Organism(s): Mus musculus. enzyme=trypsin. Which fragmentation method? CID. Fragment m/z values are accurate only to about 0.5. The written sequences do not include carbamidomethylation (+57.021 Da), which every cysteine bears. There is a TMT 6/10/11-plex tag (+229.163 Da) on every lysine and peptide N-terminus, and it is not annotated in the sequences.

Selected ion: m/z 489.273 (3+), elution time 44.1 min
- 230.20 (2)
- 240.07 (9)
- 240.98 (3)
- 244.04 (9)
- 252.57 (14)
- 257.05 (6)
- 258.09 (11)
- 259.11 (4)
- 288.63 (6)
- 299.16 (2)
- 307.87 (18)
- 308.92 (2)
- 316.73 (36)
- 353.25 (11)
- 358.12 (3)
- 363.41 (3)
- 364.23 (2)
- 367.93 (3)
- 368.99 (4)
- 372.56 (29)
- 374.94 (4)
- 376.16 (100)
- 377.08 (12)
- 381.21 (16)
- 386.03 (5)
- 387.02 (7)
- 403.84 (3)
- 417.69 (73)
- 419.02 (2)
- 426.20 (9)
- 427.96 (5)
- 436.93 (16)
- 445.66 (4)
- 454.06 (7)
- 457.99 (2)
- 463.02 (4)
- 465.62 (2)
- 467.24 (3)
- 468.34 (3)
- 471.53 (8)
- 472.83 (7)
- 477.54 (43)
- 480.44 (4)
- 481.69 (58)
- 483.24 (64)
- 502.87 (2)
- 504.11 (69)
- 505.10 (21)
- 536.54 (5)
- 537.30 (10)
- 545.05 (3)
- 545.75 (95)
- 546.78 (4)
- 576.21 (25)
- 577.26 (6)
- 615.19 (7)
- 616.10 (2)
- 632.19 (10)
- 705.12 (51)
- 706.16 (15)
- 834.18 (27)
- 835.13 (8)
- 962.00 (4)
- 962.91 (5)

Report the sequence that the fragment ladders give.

For precursor m/z 489.273 and charge 3+: neutral mass 1464.797 Da.

The y ions, taken from the C-terminus, build up from water plus a proton (19.018):
y1 376.16: +357.14 = K(+229.16)
y2 504.11: +127.95 = Q
y3 632.19: +128.08 = Q
Beyond the last y ion, up to the whole peptide (MH+): 833.61 = an unresolved gap

b series from the N-terminal end, starting value H+ (1.007):
b(n) 576.21: +575.20 = a gap that may be C(+57.02) + W, after taking off the terminal +229.16 (this step gives no order)
b(n) 705.12: +128.91 = E
b(n) 834.18: +129.06 = E
MH+ minus water minus the last b ion: 613.61 = an unresolved gap

Reading, N- to C-terminus: {575.20}EEQQK (unresolved stretches are given as masses).

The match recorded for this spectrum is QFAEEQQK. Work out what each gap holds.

575.20 = [TMT6plex]-QFA (calculated 575.327)
Calculated mass 1464.798 Da; observed 1464.797 Da.

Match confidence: 99%
Fragment assignments: 252.57 is y(2)++, 316.73 is y(3)++, 353.25 is b(4)++, 372.56 is y(4)-NH3++ or y(4)-H2O++, 376.16 is y(1), 377.08 is y(1) iso1, 381.21 is y(4)++, 417.69 is b(5)++, 445.66 is y(5)++, 481.69 is b(6)++ or y(6)++, 483.24 is parent-H2O+++, 504.11 is y(2), 545.75 is b(7)++, 576.21 is b(3), 577.26 is b(3) iso1, 615.19 is y(3)-NH3, 616.10 is y(3)-NH3 iso1, 632.19 is y(3), 705.12 is b(4), 706.16 is b(4) iso1, 834.18 is b(5), 835.13 is b(5) iso1